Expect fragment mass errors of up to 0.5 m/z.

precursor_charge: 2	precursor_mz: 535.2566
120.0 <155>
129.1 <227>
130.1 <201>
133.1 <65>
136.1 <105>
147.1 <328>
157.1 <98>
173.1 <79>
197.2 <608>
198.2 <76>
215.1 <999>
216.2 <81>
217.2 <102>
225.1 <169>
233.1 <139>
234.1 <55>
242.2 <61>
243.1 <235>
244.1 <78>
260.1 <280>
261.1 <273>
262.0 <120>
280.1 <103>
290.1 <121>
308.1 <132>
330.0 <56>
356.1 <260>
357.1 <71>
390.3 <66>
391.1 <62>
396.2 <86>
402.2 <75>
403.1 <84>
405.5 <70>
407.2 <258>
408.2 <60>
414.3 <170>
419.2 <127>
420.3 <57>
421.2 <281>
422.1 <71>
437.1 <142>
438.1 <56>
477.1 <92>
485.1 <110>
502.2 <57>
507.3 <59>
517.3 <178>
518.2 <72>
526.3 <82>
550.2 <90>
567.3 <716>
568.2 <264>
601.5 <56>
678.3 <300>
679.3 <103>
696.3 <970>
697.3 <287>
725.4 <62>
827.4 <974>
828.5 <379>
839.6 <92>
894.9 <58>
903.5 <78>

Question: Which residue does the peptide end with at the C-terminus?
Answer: K (lysine).

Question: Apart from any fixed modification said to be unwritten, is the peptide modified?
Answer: Yes. What should be reported: carbamidomethylation on C5.

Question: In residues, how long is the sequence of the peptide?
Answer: The peptide has 8 residues.

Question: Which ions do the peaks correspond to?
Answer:
* 147.1 = y1
* 260.1 = y2
* 407.2 = y3
* 567.3 = y4
* 696.3 = y5
* 827.4 = y6
* 414.3 = y6^2
* 243.1 = b2
* 129.1 = y1-H2O
* 242.2 = y2-H2O
* 390.3 = y3-NH3
* 550.2 = y4-NH3
* 678.3 = y5-H2O
* 225.1 = b2-H2O
* 356.1 = b3-H2O
* 485.1 = b4-H2O
* 215.1 = a2
* 526.3 = precursor-H2O^2
* 120.0 = immonium F
* 408.2 = y3+i
* 568.2 = y4+i
* 697.3 = y5+i
* 828.5 = y6+i

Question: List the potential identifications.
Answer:
* ELMEC(+57.02)FLK	confident, 99%

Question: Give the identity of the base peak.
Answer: Identity of m/z 215.1: a2 - the first 2 residues (EL), charge 1+, minus CO.

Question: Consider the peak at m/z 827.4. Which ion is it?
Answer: m/z 827.4 is assigned as y6, that is, the last 6 residues (MECFLK), charge 1+.

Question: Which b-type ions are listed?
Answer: b2.